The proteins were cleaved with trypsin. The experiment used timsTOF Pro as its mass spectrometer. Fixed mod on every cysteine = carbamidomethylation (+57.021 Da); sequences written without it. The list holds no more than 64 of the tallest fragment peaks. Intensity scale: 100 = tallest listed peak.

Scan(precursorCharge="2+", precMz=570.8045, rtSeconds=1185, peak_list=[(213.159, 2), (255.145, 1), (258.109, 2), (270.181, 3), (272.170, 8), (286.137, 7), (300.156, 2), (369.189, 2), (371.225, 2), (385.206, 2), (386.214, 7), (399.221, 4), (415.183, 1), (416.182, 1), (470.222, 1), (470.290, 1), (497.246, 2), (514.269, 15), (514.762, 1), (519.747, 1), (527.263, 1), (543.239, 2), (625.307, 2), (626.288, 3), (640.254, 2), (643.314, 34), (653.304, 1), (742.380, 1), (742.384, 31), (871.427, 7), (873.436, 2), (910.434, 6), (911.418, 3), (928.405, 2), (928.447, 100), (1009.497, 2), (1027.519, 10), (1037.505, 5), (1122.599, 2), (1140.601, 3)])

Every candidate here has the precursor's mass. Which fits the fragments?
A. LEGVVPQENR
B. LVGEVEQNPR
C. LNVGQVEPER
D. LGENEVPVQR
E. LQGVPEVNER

Answer: B (LVGEVEQNPR).

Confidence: 99%
Peaks accounted for: 213.159 [b2+] | 255.145 [y2-NH3+] | 258.109 [int(EQ)] | 270.181 [b3+] | 272.170 [y2+] | 369.189 [y3-NH3+] | 371.225 [a4+] | 385.206 [int(VGEV)] | 386.214 [y3+] | 399.221 [b4+] | 415.183 [int(GEVE)] | 497.246 [y4-NH3+] | 514.269 [y4+] | 625.307 [y5-H2O+] | 626.288 [y5-NH3+] | 643.314 [y5+] | 742.384 [y6+] | 871.427 [y7+] | 910.434 [y8-H2O+] | 911.418 [y8-NH3+] | 928.447 [y8+] | 1009.497 [y9-H2O+] | 1027.519 [y9+] | 1140.601 [p+]